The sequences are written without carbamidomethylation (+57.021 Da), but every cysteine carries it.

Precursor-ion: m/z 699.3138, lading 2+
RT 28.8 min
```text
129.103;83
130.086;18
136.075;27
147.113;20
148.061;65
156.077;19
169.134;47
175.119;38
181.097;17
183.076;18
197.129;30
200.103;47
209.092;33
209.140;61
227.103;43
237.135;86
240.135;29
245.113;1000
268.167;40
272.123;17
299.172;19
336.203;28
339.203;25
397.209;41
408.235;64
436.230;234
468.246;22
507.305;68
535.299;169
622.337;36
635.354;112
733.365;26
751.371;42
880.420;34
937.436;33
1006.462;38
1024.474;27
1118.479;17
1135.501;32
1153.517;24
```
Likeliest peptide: AQVHVSEEGSEPE (prob. 99%)
Elemental formula: C57H88N16O25; Calculated monoisotopic mass: 1396.6107 Da; Precursor error: +1.7 ppm; Intensity explained: 77%; Backbone bonds with an ion: 11 of 12; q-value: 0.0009; Neutral mass: 1396.613 Da; Peptide ends: one end was not made by the enzyme; Order taken from the database: A1-Q2
Assigned peaks: 245.113 (y2); 436.230 (b4); 535.299 (b5); 237.135 (int VH); 507.305 (a5); 148.061 (y1); 408.235 (a4); 209.140 (int VH-CO); 200.103 (b2); 227.103 (y2-H2O); 751.371 (b7); 1006.462 (b10-H2O); 622.337 (b6); 880.420 (b8); 937.436 (b9); 1135.501 (b11-H2O); 336.203 (int VHV); 1024.474 (b10); 733.365 (b7-H2O); 1153.517 (b11); 299.172 (b3); 183.076 (b2-NH3)

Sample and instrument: The protease used was trypsin. The measurements used Q Exactive as the mass spectrometer and HCD for fragmentation.